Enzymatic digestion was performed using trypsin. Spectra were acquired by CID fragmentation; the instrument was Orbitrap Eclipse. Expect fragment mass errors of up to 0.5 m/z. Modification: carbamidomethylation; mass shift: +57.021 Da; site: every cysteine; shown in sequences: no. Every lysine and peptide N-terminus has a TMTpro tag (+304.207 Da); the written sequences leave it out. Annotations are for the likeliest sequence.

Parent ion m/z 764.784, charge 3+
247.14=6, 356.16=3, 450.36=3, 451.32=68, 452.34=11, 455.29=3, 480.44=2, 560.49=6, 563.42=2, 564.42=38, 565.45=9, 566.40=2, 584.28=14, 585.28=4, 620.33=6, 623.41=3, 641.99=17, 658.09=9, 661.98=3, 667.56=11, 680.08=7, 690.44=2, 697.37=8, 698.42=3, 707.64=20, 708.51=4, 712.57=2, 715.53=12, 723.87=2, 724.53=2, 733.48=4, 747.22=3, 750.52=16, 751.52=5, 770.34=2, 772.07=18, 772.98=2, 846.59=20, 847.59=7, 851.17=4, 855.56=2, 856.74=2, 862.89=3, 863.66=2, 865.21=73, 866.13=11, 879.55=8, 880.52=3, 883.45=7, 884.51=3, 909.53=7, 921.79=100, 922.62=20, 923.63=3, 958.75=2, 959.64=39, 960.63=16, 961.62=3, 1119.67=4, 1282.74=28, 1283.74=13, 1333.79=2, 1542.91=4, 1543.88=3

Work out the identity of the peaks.
  451.32 y1
  452.34 y1 M+1
  564.42 y2
  565.45 y2 M+1
  584.28 b8-H2O++
  620.33 b3
  658.09 b9++
  667.56 y8++
  707.64 b10++
  715.53 b4-H2O or y9-NH3++
  750.52 y3
  751.52 y3 M+1
  772.07 b11++
  846.59 b5
  847.59 b5 M+1
  865.21 b12++
  879.55 y4
  880.52 y4 M+1
  921.79 b13++
  959.64 b6
  1333.79 y8
  1542.91 b11
  1543.88 b11 M+1

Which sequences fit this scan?
* TDVLILPEEVEWIK, 0.99

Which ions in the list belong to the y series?
y1, y2, y3, y4 and y8.

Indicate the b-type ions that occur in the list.
b3, b5, b6, b9, b10, b11, b12 and b13.

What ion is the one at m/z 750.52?
At m/z 750.52: y3, corresponding to the last 3 residues (WIK), charge 1+.